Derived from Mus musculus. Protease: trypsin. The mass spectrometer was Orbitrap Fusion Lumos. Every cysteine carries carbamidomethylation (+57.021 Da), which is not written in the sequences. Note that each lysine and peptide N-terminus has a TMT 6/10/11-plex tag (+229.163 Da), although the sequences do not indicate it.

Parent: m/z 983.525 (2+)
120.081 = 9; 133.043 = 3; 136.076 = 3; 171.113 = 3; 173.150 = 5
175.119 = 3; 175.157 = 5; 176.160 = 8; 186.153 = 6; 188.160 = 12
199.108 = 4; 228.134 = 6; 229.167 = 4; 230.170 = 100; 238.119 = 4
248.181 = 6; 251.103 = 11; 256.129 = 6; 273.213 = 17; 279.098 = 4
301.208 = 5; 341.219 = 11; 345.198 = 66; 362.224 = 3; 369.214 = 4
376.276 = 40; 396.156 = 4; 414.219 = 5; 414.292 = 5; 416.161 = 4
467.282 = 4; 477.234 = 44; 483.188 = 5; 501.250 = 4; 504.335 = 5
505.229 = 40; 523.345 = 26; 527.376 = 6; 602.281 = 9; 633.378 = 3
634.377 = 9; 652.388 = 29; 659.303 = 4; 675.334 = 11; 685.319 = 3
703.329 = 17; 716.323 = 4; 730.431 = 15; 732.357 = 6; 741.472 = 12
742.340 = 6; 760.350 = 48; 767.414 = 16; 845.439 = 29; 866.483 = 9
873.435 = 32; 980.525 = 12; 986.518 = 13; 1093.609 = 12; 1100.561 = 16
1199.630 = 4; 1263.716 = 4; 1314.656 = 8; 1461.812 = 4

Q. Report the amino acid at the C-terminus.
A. Lysine, written K.

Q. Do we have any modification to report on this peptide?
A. Nope.

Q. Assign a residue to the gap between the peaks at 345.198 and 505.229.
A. A gap of 160.031 fits cysteine (C) with carbamidomethylation, residue mass 160.031.

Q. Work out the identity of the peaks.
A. y1 = 376.28; y2 = 523.35; y3 = 652.39; y4 = 767.41; y5 = 866.48; y6 = 980.53; y7 = 1093.61; y9 = 1263.72; y11 = 1461.81; b1 = 345.20; b2 = 505.23; b3 = 602.28; b4 = 703.33; b5 = 760.35; b6 = 873.44; b7 = 986.52; b8 = 1100.56; b9 = 1199.63; b10 = 1314.66; y3-H2O = 634.38; b4-H2O = 685.32; b5-H2O = 742.34; a2 = 477.23; a4 = 675.33; a5 = 732.36; a6 = 845.44; internal GI = 171.11; internal PT = 199.11; internal LN = 228.13; internal PTG-H2O = 238.12; internal PTG = 256.13; internal ILN = 341.22; internal PTGI = 369.21; internal CPTG = 416.16; imm(F) = 120.08; imm(C(cam)) = 133.04; cleaved tag = 230.17

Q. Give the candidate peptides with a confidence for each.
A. DCPTGILNVDEFK 99%